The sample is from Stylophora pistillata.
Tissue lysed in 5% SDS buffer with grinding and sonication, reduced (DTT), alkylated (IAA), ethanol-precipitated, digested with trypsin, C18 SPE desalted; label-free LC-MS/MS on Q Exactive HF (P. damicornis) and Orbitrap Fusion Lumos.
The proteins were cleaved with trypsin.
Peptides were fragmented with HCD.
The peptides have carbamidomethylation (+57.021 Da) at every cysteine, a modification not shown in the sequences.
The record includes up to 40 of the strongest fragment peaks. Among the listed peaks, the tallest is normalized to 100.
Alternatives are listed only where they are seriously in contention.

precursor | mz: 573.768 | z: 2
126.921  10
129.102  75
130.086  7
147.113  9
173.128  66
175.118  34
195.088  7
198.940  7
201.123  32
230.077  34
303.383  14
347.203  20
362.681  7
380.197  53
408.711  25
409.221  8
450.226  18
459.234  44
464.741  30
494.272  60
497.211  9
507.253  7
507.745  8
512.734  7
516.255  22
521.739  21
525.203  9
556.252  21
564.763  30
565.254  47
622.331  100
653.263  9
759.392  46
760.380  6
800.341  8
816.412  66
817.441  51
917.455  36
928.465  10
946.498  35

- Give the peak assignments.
  175.118 -> y1 +R, 347.203 -> y3 +AT, 494.272 -> y4 +F, 622.331 -> y5 +Q, 759.392 -> y6 +H, 380.197 -> y6++, 816.412 -> y7 +G, 408.711 -> y7++, 917.455 -> y8 +T, 459.234 -> y8++, 516.255 -> y9++ +N, 230.077 -> b2 +DN, 525.203 -> b5 +TGH, 653.263 -> b6 +Q, 800.341 -> b7 +F, 450.226 -> y8-H2O++, 507.253 -> y9-H2O++, 507.745 -> y9-NH3++, 497.211 -> a5, 564.763 -> precursor-H2O++, 565.254 -> precursor-NH3++, 195.088 -> internal GH

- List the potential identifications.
  DNTGHQFATR (confidence 99%)